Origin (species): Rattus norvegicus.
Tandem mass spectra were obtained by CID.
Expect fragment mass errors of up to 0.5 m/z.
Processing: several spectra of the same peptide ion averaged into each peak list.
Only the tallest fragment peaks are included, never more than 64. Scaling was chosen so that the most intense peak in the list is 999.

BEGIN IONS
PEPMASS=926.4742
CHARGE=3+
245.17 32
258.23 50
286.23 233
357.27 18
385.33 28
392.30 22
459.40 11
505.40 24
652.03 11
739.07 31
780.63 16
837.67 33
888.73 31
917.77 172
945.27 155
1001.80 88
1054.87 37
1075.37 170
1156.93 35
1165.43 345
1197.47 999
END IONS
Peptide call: DGLVPM[Oxidation]FINTNSGLFTHPGVFTLGAR
Chance of being right: 90%
Mods: oxidation on M6
Chemical formula: C126H193N33O36S
Share of listed intensity explained: 77%
Bonds covered: 8 of 25
Stretches of unproven order: D1-L3, P5-M6, N9-T10, N11-T16, P18-R26
Fragment ions: y22++ 1197.47 | b3 286.23 | y9 917.77 | y20++ 1075.37 | y18++ 945.27 | y19++ 1001.80 | a3 258.23 | y10 1054.87 | y16++ 837.67 | b4 385.33